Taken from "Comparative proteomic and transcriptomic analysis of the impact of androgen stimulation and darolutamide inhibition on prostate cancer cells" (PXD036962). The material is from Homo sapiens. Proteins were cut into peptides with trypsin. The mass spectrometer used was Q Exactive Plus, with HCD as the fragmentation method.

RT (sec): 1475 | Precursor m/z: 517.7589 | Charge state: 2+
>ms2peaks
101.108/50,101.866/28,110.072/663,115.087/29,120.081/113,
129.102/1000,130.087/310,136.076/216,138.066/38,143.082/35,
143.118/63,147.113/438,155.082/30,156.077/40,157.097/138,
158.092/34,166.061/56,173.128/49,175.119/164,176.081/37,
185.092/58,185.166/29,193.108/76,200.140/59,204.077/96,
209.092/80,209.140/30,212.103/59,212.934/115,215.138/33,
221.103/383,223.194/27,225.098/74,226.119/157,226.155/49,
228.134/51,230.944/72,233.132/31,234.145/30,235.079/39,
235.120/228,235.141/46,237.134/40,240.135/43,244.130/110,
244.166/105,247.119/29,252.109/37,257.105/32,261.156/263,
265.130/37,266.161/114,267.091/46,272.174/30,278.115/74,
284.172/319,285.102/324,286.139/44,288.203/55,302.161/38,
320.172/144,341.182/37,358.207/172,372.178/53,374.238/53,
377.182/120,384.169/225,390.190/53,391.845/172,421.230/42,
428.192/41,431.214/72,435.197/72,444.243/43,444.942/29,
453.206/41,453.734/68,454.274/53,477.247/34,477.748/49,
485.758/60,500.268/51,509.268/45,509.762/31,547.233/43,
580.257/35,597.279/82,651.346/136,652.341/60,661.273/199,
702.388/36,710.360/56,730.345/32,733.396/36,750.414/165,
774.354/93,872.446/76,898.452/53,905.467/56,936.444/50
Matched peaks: y1 147.113, y2 261.156, y3 374.238, y5 651.346, y6 750.414, y7^2+ 444.243, b2 285.102, b3 384.169, b4 547.233, b5 661.273, b6 774.354, y1-H2O 129.102, y1-NH3 130.087, y2-NH3 244.130, y6-NH3 733.396, b2-CH4SO 221.103, b2-H2O 267.091, b3-CH4SO 320.172, b5-CH4SO 597.279, b6-CH4SO 710.360, a2 257.105, parent-CH4SO^2+ 485.758, VYN internal 377.182, imm(K) 101.108, imm(H) 110.072, imm(Y) 136.076
Match: M[+15.9949]HVYNINK
Certainty: 99%
Chemical formula: C45H71N13O13S
Calculated monoisotopic mass: 1033.5015 Da
Error: +1.7 ppm
Precursor neutral mass: 1033.503 Da
Order taken from the database: none